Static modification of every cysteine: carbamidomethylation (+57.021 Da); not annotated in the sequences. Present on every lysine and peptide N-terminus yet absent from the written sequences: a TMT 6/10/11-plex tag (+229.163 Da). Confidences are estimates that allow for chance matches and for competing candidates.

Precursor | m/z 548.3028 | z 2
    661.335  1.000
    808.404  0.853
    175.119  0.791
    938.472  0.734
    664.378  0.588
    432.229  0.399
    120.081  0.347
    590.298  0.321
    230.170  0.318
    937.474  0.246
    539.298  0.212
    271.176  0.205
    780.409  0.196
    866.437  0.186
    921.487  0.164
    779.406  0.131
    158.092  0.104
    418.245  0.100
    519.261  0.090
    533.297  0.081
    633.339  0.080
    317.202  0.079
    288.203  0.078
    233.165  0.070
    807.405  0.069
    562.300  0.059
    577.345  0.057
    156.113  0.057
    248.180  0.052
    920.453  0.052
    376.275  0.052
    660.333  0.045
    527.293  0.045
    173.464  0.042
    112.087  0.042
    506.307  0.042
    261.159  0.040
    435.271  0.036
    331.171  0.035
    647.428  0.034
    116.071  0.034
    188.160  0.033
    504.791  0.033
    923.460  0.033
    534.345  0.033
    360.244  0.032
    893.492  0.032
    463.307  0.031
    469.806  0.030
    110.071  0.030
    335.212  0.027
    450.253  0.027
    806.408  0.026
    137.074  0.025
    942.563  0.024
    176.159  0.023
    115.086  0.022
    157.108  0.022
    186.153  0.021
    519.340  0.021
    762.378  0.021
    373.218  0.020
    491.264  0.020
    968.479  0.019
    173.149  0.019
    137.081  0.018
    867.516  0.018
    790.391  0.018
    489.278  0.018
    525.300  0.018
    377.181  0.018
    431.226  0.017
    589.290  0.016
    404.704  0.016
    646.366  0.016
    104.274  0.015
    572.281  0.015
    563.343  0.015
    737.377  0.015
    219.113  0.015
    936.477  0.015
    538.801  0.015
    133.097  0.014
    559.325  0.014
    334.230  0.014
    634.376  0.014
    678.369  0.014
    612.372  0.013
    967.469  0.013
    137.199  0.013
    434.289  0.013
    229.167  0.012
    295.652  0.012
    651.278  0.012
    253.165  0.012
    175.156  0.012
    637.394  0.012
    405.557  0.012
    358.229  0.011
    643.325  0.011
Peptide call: SDSAAFIR
Estimated probability: 99%
Modifications: only the fixed ones
Elemental formula: C45[13C]4H79N12[15N]O15
Theoretical neutral mass: 1094.5923 Da
Precursor mass error: -1.2 ppm
Share of listed intensity explained: 71%
Bonds covered: 7 of 7
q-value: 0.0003
Protein: Carboxylic ester hydrolase (CTHT_0020750, G0S3E7)
Location: 561-568
Protein's organism: Chaetomium thermophilum
Observed mass: 1094.591 Da
Stretches of unproven order: none
Peak labels: imm. R-NH3 = 112.087; imm. F = 120.081; y1-H2O = 157.108; y1-NH3 = 158.092; y1 = 175.119; int. AF = 219.113; whole tag = 230.170; int. FI-CO = 233.165; int. FI = 261.159; y2-NH3 = 271.176; y2 = 288.203; b1 = 317.202; int. SAAF = 377.181; y3-NH3 = 418.245; b2 = 432.229; y3 = 435.271; y4-NH3 = 489.278; a3 = 491.264; y4 = 506.307; b3 = 519.261; precursor-H2O++ = 539.298; a4 = 562.300; y5 = 577.345; b4 = 590.298; a5 = 633.339; b5-H2O = 643.325; y6-H2O = 646.366; b5 = 661.335; y6 = 664.378; y7-NH3 = 762.378; y7 = 779.406; a6 = 780.409; b6-H2O = 790.391; b6 = 808.404; a7 = 893.492; b7 = 921.487

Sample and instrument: The sample derives from Thermochaetoides thermophila. The proteins were cleaved with trypsin. The instrument was Q Exactive Plus, and the fragmentation method was HCD.